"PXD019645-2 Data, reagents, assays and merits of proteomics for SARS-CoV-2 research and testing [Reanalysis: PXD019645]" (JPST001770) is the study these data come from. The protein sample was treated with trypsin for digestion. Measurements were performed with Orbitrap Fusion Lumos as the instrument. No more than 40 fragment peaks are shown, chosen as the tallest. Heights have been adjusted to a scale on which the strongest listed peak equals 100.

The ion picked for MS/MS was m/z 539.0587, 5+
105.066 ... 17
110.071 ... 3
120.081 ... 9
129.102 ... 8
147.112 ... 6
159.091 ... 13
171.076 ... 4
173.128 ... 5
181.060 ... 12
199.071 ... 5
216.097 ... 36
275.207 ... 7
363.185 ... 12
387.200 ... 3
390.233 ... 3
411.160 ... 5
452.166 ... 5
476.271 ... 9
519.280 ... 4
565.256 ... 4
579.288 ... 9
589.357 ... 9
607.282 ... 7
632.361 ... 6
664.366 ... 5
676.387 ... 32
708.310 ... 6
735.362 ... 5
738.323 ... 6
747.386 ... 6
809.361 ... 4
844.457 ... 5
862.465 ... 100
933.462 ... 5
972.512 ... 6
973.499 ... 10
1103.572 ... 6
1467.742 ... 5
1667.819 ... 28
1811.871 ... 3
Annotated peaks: y1 = 147.112, y2 = 275.207, y3 = 390.233, y4 = 519.280, y5 = 632.361, y6 = 747.386, y7 = 933.462, y9 = 1103.572, y14 = 1667.819, y16 = 1811.871, b4 = 411.160, b6 = 607.282, b7 = 738.323, b8 = 809.361, y1-H2O = 129.102, b2-H2O = 199.071, a6 = 579.288, internal AGS = 216.097, internal PC[Carbamidomethyl]GHI = 565.256, imm. H = 110.071, imm. W = 159.091
Suggested sequence: TDGHPVMAAGSPC[Carbamidomethyl]GHIGLWDLEDKK
Probability: 99%
Modifications: carbamidomethylation on C13; Elemental formula: C116H179N33O37S2; Theoretical neutral mass: 2690.2581 Da; Matched intensity: 40%; Cleavages seen: 14 of 24; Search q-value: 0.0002; Neutral mass: 2690.257 Da; Order taken from the database: T1-H4, P5-V6, G10-S11, P12-I16, G17-L18